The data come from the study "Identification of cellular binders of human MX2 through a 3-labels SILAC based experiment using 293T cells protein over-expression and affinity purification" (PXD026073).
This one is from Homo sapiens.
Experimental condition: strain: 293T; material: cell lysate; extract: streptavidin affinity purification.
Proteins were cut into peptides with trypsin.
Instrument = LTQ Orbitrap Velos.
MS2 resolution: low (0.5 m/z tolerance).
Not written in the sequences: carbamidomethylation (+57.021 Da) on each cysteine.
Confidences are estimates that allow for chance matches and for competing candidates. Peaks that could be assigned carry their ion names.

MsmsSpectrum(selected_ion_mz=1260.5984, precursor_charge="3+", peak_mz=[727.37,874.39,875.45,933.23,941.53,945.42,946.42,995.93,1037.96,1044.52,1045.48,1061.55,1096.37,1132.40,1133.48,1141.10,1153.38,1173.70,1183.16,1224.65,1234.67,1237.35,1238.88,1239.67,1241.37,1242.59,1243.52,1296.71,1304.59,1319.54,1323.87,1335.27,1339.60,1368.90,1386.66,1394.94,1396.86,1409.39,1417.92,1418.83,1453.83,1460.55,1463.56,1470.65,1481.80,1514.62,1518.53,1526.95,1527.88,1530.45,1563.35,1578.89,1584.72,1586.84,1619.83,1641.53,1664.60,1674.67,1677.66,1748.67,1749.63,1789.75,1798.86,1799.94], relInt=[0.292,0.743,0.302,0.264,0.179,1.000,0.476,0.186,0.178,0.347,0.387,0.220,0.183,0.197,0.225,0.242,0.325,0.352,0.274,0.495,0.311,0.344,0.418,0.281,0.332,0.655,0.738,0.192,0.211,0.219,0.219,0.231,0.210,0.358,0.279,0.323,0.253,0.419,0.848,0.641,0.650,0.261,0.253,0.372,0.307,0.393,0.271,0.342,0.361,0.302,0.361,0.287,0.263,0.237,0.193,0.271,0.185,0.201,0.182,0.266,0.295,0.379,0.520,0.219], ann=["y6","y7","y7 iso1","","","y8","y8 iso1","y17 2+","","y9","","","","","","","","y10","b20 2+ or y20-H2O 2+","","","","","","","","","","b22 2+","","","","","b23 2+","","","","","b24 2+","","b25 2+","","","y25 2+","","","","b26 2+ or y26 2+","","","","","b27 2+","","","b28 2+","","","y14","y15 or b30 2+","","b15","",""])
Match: EASFEYLQNEGER[Label:13C(6)15N(4)]LLLEAM[Oxidation]DELEVAFNNTNVR[Label:13C(6)15N(4)] 90%
Calculated mass: 3778.7899 Da | Error: -4.4 ppm | Matched intensity: 37% | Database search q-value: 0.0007 | Taxon: Homo sapiens | Order not shown by the fragments: E1-L7, Q8-L15, L16-A18, M19-L22, T29-R32